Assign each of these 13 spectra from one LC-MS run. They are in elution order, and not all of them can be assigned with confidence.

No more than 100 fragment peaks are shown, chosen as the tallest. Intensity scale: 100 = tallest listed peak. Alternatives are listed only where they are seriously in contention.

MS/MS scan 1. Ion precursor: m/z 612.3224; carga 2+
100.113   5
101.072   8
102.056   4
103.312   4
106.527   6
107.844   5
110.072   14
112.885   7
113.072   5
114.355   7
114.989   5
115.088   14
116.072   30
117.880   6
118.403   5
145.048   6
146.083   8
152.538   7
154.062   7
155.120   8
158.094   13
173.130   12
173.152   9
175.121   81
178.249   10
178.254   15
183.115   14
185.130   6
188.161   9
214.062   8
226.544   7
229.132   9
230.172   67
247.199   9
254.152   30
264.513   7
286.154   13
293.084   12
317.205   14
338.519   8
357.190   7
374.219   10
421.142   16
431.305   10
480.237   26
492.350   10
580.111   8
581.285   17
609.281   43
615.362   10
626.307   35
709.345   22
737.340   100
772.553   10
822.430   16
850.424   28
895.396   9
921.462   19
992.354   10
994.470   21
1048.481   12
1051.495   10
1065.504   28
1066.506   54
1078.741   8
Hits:
#1 (tmt)-SM(diox)EQIAQR, 0.90
Calculated mass: 1222.6179 Da; Bond coverage: 7 of 7
Fragment ions: 737.34 [b4], 175.12 [y1], 230.17 [intact tag], 609.28 [b3], 850.42 [b5], 480.24 [b2], 709.35 [a4], 921.46 [b6], 581.29 [a3], 822.43 [a5], 421.14 [M(diox)EQ internal], 317.21 [b1], 158.09 [y1-NH3], 286.15 [y2-NH3], 615.36 [y5], 374.22 [y3], 101.07 [imm. Q], 357.19 [y3-NH3], 102.06 [imm. E]

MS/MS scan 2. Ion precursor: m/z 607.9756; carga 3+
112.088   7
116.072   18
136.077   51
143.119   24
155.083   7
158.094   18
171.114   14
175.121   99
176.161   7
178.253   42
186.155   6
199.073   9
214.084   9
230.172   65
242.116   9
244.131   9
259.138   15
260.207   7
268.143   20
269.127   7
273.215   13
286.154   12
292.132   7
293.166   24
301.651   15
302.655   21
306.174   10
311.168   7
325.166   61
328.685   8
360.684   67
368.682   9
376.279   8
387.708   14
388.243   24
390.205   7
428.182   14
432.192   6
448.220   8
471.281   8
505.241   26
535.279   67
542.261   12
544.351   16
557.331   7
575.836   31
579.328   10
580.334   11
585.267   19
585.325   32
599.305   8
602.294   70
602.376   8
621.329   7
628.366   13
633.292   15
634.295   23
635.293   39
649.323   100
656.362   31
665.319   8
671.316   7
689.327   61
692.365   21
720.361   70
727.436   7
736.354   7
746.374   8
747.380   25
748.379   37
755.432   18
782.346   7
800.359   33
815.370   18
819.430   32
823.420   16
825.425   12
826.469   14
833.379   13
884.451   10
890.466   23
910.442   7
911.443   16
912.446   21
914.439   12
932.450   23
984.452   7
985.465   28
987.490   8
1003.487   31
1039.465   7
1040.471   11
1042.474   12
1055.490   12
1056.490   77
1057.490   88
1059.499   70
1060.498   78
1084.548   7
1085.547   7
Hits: no peptide assigned

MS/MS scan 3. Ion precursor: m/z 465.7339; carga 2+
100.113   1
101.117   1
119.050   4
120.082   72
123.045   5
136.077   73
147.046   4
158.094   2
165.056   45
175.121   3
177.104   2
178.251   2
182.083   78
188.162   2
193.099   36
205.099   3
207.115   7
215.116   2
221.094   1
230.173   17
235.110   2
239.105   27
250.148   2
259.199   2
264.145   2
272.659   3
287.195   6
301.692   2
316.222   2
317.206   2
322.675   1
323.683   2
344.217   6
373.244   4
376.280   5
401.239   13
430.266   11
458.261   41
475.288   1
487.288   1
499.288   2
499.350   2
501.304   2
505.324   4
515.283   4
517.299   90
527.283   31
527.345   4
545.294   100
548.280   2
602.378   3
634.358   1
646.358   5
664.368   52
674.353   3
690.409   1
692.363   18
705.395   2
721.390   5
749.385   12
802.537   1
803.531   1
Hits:
#1 (tmt)-GGGGSFGY, 0.99
Calculated mass: 929.4446 Da; Bond coverage: 7 of 7
Fragment ions: 545.29 [b5], 517.30 [a5], 182.08 [y1], 136.08 [imm. Y], 120.08 [imm. F], 664.37 [a6], 458.26 [b4], 527.28 [b5-H2O], 239.11 [y2], 692.36 [b6], 230.17 [intact tag], 401.24 [b3], 749.39 [b7], 430.27 [a4], 207.12 [SF-CO internal], 344.22 [b2], 287.20 [b1], 721.39 [a7], 373.24 [a3], 674.35 [b6-H2O], 205.10 [FG internal], 177.10 [FG-CO internal], 316.22 [a2], 259.20 [a1], 235.11 [SF internal], 221.09 [y2-H2O]

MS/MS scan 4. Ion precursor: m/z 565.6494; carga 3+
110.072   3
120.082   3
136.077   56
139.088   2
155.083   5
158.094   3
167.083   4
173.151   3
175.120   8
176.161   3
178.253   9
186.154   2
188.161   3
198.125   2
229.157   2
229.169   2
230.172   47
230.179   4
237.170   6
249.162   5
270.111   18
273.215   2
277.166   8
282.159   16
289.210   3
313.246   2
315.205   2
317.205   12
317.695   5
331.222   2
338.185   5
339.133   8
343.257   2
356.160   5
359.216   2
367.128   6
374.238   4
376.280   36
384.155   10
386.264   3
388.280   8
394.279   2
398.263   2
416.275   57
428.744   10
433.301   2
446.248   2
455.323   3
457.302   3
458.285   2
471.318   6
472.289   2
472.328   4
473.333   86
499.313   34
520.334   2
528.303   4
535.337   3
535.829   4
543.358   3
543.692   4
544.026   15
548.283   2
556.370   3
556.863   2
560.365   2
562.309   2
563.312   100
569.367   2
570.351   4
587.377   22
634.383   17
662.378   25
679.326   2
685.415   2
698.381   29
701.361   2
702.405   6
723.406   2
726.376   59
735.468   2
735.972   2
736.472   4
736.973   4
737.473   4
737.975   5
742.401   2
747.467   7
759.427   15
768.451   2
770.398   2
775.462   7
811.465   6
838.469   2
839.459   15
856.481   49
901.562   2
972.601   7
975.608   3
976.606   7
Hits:
#1 (tmt)-SVM(ox)YIPGN(deam)NPK(tmt), 0.99
Calculated mass: 1693.9115 Da; Bond coverage: 10 of 10
Fragment ions: 563.31 [b3], 473.33 [y2], 726.38 [b4], 416.28 [b2], 136.08 [imm. Y], 856.48 [y6], 230.17 [intact tag], 376.28 [y1], 499.31 [b3-CH4SO], 698.38 [a4], 662.38 [b4-CH4SO], 587.38 [y3], 270.11 [PGN(deam) internal], 839.46 [b5], 759.43 [y5], 317.21 [b1], 428.74 [y6++], 384.16 [PGN(deam)N internal], 388.28 [a2], 775.46 [b5-CH4SO], 702.41 [y4], 811.47 [a5], 237.17 [y2++], 155.08 [PG internal], 570.35 [y3-NH3], 289.21 [a1], 455.32 [y2-H2O], 569.37 [y3-H2O], 398.26 [b2-H2O], 742.40 [y5-NH3]

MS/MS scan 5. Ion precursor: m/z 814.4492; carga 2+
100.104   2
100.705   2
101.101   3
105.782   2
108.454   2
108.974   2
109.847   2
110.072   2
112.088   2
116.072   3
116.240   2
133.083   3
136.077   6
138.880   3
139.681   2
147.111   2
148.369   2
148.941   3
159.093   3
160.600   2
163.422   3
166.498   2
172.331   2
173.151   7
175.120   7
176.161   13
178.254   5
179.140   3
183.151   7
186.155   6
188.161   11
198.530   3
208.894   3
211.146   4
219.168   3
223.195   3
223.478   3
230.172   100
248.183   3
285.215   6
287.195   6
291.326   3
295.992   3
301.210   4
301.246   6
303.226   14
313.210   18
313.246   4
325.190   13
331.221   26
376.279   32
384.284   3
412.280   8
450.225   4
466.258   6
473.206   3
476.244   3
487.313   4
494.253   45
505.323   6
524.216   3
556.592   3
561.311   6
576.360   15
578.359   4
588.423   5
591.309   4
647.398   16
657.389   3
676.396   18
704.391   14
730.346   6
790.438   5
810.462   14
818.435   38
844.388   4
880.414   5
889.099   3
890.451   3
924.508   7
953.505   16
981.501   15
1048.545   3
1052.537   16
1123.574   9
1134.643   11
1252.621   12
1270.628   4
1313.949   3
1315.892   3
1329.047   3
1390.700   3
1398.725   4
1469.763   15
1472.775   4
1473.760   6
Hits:
#1 (tmt)-TM(diox)PLNYAAEK(tmt), 0.90
Calculated mass: 1626.8693 Da; Bond coverage: 9 of 9
Fragment ions: 230.17 [intact tag], 494.25 [b2], 818.44 [b5], 376.28 [y1], 331.22 [b1], 676.40 [a4], 1052.54 [b7], 953.51 [a6], 647.40 [y4], 981.50 [b6], 576.36 [y3], 704.39 [b4], 303.23 [a1], 810.46 [y5], 325.19 [PLN internal], 1252.62 [b9], 1134.64 [y8], 1123.57 [b8], 183.15 [PL-CO internal], 924.51 [y6], 505.32 [y2], 136.08 [imm. Y], 466.26 [a2], 790.44 [a5], 487.31 [y2-H2O], 211.15 [PL internal], 591.31 [b3], 476.24 [b2-H2O]

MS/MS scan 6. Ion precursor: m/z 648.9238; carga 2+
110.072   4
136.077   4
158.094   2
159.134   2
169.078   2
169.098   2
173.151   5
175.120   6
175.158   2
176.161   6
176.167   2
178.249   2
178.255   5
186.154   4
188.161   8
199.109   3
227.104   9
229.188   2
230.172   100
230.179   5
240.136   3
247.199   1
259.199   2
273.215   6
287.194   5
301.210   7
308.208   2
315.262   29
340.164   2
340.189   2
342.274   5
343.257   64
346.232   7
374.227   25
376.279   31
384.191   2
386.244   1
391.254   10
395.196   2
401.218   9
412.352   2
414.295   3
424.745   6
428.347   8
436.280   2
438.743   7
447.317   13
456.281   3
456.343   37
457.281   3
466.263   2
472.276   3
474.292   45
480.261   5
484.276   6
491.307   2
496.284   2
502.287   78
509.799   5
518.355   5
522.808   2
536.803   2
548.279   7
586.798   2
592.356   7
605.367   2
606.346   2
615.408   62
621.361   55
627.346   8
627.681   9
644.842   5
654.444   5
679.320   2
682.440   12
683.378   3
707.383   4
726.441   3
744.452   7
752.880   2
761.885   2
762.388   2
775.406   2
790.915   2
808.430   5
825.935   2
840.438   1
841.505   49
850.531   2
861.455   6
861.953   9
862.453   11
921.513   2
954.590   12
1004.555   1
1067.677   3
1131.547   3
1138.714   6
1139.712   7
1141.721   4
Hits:
#1 (tmt)-LLPQ(deam)PAAK(tmt), 0.99
Calculated mass: 1295.8219 Da; Bond coverage: 7 of 7
Fragment ions: 230.17 [intact tag], 343.26 [b1], 615.41 [y4], 841.51 [y6], 456.34 [b2], 376.28 [y1], 315.26 [a1], 447.32 [y2], 954.59 [y7], 682.44 [b4], 428.35 [a2], 744.45 [y5], 654.44 [a4], 518.36 [y3], 240.14 [PAA internal], 308.21 [y4++], 850.53 [b6], 395.20 [PQ(deam)PA internal], 340.19 [LPQ(deam) internal]

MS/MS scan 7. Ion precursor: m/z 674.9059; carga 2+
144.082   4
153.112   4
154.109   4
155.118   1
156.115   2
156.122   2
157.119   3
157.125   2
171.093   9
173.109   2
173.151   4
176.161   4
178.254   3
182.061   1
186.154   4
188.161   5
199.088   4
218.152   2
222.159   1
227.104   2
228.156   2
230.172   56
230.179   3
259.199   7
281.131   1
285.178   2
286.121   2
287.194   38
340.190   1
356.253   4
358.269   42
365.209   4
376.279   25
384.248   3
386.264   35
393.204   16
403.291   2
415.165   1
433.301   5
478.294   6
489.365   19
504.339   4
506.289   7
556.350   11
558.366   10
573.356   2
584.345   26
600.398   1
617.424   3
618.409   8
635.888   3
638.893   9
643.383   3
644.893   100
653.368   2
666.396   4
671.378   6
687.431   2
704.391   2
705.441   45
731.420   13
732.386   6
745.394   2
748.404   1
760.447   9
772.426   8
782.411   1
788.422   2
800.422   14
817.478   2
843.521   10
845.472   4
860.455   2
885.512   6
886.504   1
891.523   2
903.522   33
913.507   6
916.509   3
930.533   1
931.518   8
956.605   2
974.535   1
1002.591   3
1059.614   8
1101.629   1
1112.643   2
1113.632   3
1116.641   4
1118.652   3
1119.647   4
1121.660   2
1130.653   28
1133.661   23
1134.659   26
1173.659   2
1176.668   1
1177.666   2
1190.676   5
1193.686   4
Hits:
#1 (tmt)-M(diox)LPELAGK(tmt), 0.40
Fragment ions: 230.17 [intact tag], 358.27 [y1-H2O], 376.28 [y1], 393.20 [b1], 843.52 [y6], 506.29 [b2], 478.29 [a2], 732.39 [b4], 433.30 [y2], 666.40 [precursor-NH3++], 504.34 [y3], 365.21 [a1], 845.47 [b5], 617.42 [y4], 916.51 [b6], 956.61 [y7], 704.39 [a4], 817.48 [a5], 600.40 [y4-NH3]

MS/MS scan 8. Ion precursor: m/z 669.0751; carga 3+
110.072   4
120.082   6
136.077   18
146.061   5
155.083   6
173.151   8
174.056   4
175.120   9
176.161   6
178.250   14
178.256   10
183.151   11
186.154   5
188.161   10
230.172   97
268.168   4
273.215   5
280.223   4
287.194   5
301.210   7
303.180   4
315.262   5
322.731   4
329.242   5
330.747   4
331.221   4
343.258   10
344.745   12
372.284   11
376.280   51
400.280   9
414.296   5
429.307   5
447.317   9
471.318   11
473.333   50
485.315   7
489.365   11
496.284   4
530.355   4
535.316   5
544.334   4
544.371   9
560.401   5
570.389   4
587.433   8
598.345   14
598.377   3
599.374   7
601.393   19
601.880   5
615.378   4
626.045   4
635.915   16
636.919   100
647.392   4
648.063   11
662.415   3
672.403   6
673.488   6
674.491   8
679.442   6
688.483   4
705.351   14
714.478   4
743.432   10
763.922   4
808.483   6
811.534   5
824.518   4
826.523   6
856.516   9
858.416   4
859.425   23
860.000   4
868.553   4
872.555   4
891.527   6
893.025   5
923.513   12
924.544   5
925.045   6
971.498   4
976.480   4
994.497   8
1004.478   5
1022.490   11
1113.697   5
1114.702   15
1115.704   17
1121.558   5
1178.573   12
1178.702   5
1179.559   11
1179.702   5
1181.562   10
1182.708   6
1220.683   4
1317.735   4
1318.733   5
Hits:
#1 (tmt)-K(tmt)TPPSIDEW(kyn)LK(tmt), 0.40
Fragment ions: 230.17 [intact tag], 376.28 [y1], 923.51 [y5], 344.75 [b2++], 489.37 [y2], 587.43 [b1], 599.37 [b7++], 485.32 [b5++], 679.44 [y3], 808.48 [y4], 1318.73 [y9 M+1], 1220.68 [y8], 688.48 [b2], 1317.74 [y9], 662.42 [y3-NH3]

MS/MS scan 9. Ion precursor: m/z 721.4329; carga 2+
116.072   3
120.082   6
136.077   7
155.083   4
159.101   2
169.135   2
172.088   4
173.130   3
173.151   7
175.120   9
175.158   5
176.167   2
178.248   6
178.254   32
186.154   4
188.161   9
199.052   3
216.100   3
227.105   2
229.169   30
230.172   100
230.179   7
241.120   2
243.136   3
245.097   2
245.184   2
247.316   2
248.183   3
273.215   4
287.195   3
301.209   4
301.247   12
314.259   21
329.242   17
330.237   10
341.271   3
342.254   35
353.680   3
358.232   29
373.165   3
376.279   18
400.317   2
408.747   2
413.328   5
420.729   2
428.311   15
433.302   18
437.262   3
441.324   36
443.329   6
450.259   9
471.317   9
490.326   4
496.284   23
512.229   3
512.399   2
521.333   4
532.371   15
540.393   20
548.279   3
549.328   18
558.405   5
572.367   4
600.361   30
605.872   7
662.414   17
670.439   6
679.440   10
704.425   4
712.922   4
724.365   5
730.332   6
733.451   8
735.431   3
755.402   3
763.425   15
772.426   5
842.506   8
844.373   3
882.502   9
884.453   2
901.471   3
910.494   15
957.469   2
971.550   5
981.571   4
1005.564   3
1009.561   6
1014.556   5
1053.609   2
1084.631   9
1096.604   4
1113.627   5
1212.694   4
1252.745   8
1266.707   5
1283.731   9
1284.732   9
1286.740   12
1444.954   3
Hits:
#1 (tmt)-QLQ(deam)YFVGK(tmt), 0.99
Calculated mass: 1440.8382 Da; Bond coverage: 7 of 7
Fragment ions: 230.17 [intact tag], 600.36 [b3], 358.23 [b1], 433.30 [y2], 376.28 [y1], 662.41 [y4-NH3], 532.37 [y3], 910.49 [b5], 763.43 [b4], 679.44 [y4], 330.24 [a1], 882.50 [a5], 1084.63 [y7], 471.32 [b2], 842.51 [y5], 136.08 [imm. Y], 120.08 [imm. F], 1009.56 [b6], 971.55 [y6], 981.57 [a6], 712.92 [precursor-NH3++], 572.37 [a3], 735.43 [a4]

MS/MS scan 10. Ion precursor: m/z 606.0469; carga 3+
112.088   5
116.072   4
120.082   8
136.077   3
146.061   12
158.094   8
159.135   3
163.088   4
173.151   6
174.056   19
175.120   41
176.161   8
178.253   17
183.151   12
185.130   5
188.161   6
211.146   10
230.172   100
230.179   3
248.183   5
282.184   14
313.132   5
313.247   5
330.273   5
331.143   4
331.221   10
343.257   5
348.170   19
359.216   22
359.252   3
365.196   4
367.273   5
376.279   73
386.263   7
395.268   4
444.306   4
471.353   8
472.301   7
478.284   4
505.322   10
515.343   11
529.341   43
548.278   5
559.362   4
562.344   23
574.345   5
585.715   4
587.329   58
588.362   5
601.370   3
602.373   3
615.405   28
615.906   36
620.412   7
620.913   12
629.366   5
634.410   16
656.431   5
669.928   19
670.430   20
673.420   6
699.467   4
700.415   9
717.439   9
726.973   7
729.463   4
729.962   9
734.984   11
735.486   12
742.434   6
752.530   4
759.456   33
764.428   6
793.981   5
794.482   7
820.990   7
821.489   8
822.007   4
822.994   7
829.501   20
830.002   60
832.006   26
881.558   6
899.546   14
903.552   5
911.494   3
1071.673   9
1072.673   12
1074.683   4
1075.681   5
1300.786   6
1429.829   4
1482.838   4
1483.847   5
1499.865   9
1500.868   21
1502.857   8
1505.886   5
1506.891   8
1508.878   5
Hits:
#1 (tmt)-ELDLK(tmt)PLALW(kyn)R, 0.90
Calculated mass: 1815.1024 Da; Bond coverage: 9 of 10
Fragment ions: 230.17 [intact tag], 587.33 [b3], 529.34 [b5++], 175.12 [y1], 615.91 [y8++ M+1], 759.46 [y6], 615.41 [y8++], 359.22 [b1], 670.43 [b8++ M+1], 348.17 [y2-NH3], 669.93 [b8++], 634.41 [b7++], 282.18 [PLA internal], 331.22 [a1], 700.42 [b4], 158.09 [y1-NH3], 472.30 [b2], 742.43 [y6-NH3], 112.09 [imm. R-NH3], 365.20 [y2], 478.28 [y3], 444.31 [a2], 395.27 [PLAL internal], 699.47 [LDLK(tmt) internal], 729.46 [y10++]

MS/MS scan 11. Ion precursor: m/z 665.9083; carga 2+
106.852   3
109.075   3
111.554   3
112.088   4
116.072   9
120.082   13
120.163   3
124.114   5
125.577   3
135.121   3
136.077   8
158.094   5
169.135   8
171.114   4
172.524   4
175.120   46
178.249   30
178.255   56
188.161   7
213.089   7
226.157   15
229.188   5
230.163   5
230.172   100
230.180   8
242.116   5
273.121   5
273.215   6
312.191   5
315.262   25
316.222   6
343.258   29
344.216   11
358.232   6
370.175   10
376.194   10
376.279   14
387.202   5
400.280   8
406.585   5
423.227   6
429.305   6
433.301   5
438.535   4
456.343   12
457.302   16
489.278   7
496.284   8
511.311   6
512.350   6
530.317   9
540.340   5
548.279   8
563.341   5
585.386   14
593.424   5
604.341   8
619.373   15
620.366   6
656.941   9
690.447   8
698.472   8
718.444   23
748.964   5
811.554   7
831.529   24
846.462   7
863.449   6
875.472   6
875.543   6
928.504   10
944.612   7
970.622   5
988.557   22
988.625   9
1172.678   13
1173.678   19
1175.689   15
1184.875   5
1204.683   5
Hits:
#1 (tmt)-IIM(diox)VLIPDR, 0.90
Calculated mass: 1329.7893 Da; Bond coverage: 7 of 8
Fragment ions: 230.17 [intact tag], 175.12 [y1], 343.26 [b1], 315.26 [a1], 831.53 [b5], 718.44 [b4], 988.56 [y8], 619.37 [b3], 456.34 [b2], 376.19 [IM(diox)V internal], 370.18 [y3-NH3], 690.45 [a4], 489.28 [IM(diox)VL internal], 944.61 [b6], 875.47 [y7], 158.09 [y1-NH3], 387.20 [y3], 273.12 [y2-NH3], 112.09 [imm. R-NH3]

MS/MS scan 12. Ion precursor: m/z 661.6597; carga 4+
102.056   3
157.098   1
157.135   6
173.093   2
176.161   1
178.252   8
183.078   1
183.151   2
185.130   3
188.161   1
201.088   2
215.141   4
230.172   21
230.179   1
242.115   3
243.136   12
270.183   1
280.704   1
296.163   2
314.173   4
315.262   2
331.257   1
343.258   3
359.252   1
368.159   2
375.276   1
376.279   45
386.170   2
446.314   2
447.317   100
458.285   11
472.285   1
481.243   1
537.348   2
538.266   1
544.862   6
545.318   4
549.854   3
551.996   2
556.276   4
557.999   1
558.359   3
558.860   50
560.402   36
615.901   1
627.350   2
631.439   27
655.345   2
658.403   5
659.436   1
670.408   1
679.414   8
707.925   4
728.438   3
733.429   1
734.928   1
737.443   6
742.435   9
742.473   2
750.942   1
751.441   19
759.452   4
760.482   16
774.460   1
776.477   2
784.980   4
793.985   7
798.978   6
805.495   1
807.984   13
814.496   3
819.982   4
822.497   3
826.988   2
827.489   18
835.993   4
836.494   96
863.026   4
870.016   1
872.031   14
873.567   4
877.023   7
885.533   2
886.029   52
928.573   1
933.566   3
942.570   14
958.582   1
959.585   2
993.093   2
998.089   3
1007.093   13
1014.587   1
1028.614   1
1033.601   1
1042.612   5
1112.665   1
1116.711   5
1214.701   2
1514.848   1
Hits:
#1 (tmt)-LDSLTK(tmt)P(ox)QGSLGVLEALAK(tmt), 0.55
Fragment ions: 447.32 [y2], 836.49 [b12++], 886.03 [b13++], 558.86 [b6++], 376.28 [y1], 560.40 [y3], 631.44 [y4], 230.17 [intact tag], 751.44 [b10++], 827.49 [b12-H2O++], 760.48 [y5], 942.57 [b14++], 807.98 [b11++], 1007.09 [b15++], 243.14 [LE internal], 458.29 [b2], 742.44 [b10-H2O++], 679.41 [b8++], 877.02 [b13-H2O++], 157.14 [AL-CO internal], 798.98 [b11-H2O++], 1116.71 [b6], 658.40 [b4], 1042.61 [b16++], 707.93 [b9++], 873.57 [y6], 545.32 [b3], 759.45 [b5], 215.14 [LT internal], 314.17 [LEA internal], 556.28 [P(ox)QGSLG internal], 185.13 [AL internal], 102.06 [imm. E], 343.26 [b1], 242.12 [P(ox)Q internal], 933.57 [b14-H2O++], 998.09 [b15-H2O++], 549.85 [b6-H2O++], 201.09 [EA internal], 173.09 [EA-CO internal], 315.26 [a1], 742.47 [y5-H2O], 296.16 [LEA-H2O internal], 386.17 [P(ox)QGS internal], 270.18 [LGV internal], 280.70 [y3++], 670.41 [b8-H2O++], 183.08 [EA-H2O internal], 659.44 [SLTK(tmt) internal], 1033.60 [b16-H2O++], 157.10 [GV internal], 359.25 [y1-NH3]

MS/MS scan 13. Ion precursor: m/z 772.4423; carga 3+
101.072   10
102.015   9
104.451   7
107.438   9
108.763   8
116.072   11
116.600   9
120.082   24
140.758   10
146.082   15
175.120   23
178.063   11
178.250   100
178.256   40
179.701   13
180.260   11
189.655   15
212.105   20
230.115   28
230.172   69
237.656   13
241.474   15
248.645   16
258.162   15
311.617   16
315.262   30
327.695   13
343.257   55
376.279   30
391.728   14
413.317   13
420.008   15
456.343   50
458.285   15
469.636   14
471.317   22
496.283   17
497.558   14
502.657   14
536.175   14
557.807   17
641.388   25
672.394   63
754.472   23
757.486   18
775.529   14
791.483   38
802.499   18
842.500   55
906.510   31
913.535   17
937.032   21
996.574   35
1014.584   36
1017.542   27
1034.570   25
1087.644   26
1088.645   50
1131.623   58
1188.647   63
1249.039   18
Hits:
#1 (tmt)-LQNSLGATLGPQDSW(kyn)LIIR, 0.85
Calculated mass: 2314.2848 Da; Bond coverage: 12 of 18
Fragment ions: 230.17 [intact tag], 1188.65 [y10], 672.39 [b4], 1131.62 [y9], 343.26 [b1], 842.50 [b6], 791.48 [y6], 1014.58 [b8], 996.57 [b8-H2O], 906.51 [y7], 315.26 [a1], 230.12 [GAT internal], 1017.54 [y8-NH3], 1034.57 [y8], 175.12 [y1], 471.32 [b2], 212.11 [GAT-H2O internal], 913.54 [b7], 557.81 [y9-NH3++], 101.07 [imm. Q]

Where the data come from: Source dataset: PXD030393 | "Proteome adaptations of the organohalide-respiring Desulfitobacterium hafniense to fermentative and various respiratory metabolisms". The sample originates from Desulfitobacterium hafniense DCB-2. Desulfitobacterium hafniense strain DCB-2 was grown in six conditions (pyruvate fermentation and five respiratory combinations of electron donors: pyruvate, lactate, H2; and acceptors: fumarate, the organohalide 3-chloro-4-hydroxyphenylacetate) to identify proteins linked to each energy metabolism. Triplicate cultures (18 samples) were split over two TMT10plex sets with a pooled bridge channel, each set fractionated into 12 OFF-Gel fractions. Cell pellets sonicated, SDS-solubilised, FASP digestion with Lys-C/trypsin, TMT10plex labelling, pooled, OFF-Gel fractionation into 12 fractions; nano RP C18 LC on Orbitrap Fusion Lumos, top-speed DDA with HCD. Conditions of this sample: strain: DCB-2; material: cells; extract: OFF-Gel peptide fraction; fraction: 07. The protease here was trypsin. The spectra come from Orbitrap Fusion Lumos, and fragmentation was by HCD.